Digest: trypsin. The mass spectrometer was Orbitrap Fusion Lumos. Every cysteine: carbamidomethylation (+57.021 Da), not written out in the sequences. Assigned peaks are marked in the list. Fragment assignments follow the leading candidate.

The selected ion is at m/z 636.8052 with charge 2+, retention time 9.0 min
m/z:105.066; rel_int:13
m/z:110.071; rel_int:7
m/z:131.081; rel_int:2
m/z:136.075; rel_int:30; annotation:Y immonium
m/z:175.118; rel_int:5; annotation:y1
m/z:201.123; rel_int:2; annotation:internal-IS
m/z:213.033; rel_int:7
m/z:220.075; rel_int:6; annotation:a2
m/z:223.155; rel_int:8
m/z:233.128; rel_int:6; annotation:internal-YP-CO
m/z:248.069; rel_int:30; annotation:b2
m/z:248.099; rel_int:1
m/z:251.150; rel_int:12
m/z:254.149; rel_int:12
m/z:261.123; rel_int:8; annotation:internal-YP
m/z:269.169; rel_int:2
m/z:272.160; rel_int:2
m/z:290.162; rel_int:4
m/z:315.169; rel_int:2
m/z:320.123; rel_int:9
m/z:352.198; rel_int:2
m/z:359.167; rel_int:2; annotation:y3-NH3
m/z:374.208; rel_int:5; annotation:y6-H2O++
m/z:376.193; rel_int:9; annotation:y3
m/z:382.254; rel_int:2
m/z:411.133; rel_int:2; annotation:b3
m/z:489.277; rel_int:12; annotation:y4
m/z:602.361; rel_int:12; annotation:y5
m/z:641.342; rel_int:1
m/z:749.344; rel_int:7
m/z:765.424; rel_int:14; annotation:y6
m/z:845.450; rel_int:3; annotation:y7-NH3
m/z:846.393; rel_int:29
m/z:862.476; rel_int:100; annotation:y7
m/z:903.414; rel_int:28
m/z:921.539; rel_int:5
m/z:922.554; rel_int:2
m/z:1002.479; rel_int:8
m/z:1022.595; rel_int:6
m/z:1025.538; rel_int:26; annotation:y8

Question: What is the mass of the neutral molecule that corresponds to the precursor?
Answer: Mass (neutral) 1271.596 Da, computed as (m/z − 1.00728) × 2.

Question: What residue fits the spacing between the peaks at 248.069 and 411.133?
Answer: Between the peaks lies a gap of 163.064, matching tyrosine (Y), for which the residue mass is 163.063.

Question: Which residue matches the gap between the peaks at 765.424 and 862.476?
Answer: Gap: 97.052 | Match: proline (P) | Residue mass: 97.053

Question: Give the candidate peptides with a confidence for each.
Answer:
1. SCYPYIISNR (prob. 99%)

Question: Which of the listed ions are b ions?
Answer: b2 and b3.